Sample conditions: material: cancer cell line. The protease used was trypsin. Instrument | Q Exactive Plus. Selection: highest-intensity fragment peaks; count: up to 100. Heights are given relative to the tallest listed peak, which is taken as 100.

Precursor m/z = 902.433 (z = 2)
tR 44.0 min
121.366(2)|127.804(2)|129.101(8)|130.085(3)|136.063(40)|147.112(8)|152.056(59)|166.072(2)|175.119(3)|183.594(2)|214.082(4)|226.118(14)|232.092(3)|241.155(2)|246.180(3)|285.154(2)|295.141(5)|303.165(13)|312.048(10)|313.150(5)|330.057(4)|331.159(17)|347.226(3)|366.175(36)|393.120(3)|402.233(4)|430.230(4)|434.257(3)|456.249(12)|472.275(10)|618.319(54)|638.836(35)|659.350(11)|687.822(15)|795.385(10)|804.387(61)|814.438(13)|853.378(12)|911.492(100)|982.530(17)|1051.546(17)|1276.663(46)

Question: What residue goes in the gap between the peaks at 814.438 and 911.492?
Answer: The gap equals 97.054 and corresponds to proline (P), which has a residue mass of 97.053.

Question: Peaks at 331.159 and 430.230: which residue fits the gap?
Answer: It works out to 99.071, which fits valine (V) (residue mass 99.068).

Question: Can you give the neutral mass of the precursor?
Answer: Computed: 1802.851 Da. Method: (m/z − 1.00728) × 2.

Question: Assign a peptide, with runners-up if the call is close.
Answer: SSGVVPQS(+79.97)APPVPTASSR
Certainty: secure, 99%

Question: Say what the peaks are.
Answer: {"175.119": "y(1)+ +R", "618.319": "y(6)+", "814.438": "y(8)+ +PV", "911.492": "y(9)+ +P", "456.249": "y(9)++", "982.530": "y(10)+ +A", "687.822": "y(13)++ +PQS(+79.97)", "232.092": "b(3)+ +SSG", "331.159": "b(4)+ +V", "430.230": "b(5)+ +V", "1051.546": "y(11)-H3PO4+", "1276.663": "y(13)-H3PO4+", "638.836": "y(13)-H3PO4++", "214.082": "b(3)-H2O+", "313.150": "b(4)-H2O+", "303.165": "a(4)+", "402.233": "a(5)+", "226.118": "PQ internal"}

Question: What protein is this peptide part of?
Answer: ETS translocation variant 3 (ETV3, P41162), residues 132 to 149.

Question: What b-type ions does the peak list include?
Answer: b3, b4 and b5.